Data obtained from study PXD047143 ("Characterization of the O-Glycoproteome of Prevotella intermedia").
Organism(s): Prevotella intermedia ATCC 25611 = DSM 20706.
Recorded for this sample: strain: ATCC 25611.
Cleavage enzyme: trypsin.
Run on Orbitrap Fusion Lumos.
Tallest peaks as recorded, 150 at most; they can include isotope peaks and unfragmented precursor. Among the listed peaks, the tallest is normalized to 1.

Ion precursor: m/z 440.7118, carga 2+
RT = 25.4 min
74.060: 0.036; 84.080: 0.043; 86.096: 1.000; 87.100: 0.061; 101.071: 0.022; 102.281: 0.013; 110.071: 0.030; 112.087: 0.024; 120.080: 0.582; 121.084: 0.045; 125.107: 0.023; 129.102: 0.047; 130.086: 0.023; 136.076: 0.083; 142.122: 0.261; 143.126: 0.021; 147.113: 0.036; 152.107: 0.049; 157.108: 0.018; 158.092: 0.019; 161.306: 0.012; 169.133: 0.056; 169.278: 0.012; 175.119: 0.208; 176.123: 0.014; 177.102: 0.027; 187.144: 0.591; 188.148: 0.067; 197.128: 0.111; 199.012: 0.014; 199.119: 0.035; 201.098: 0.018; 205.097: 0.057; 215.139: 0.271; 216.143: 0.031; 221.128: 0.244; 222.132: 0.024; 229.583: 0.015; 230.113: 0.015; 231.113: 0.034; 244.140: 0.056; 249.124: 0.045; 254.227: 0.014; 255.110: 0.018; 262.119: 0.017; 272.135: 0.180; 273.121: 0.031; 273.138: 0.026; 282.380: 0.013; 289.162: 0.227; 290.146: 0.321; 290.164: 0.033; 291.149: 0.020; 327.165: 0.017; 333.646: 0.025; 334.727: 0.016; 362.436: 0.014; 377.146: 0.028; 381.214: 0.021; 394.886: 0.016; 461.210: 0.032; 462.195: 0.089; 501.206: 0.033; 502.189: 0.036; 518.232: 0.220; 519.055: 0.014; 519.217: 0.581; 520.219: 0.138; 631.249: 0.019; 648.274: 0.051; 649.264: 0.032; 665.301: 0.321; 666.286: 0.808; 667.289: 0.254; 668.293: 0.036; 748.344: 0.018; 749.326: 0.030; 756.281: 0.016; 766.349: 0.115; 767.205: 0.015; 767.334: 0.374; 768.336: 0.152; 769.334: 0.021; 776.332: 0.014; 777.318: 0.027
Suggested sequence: ITFGGDN(deam)R (98%)
PTMs: deamidation on N7; Elemental formula: C37H57N11O14; Theoretical neutral mass: 879.4086 Da; Share of listed intensity explained: 77%; Precursor neutral mass: 879.409 Da
Labelled peaks: imm L/I 86.096, y_6 666.286, a_2 187.144, imm F 120.080, y_5 519.217, y_7 767.334, y_2 290.146, b_2 215.139, y_6 M+1 667.289, int TF-CO 221.128, y_1 175.119, y_2-H2O 272.135, y_7 M+1 768.336, y_5 M+1 520.219, b_2-H2O 197.128, y_4 462.195, a_2 M+1 188.148, imm L/I M+1 87.100, int FG 205.097, y_6-H2O 648.274, imm F M+1 121.084, int TF 249.124, y_6 M+2 668.293, y_5-NH3 502.189, imm T 74.060, int TF-H2O 231.113, y_5-H2O 501.206, y_6-NH3 649.264, b_2 M+1 216.143, y_2-NH3 273.121, y_7-H2O 749.326, int FGGD 377.146, int FG-CO 177.102, y_2-H2O M+1 273.138, y_6++ 333.646, imm R-NH3 112.087, int TF-CO M+1 222.132, y_7 M+2 769.334, y_2 M+1 291.149, y_1-NH3 158.092, y_1-H2O 157.108, int FGG 262.119, y_1 M+1 176.123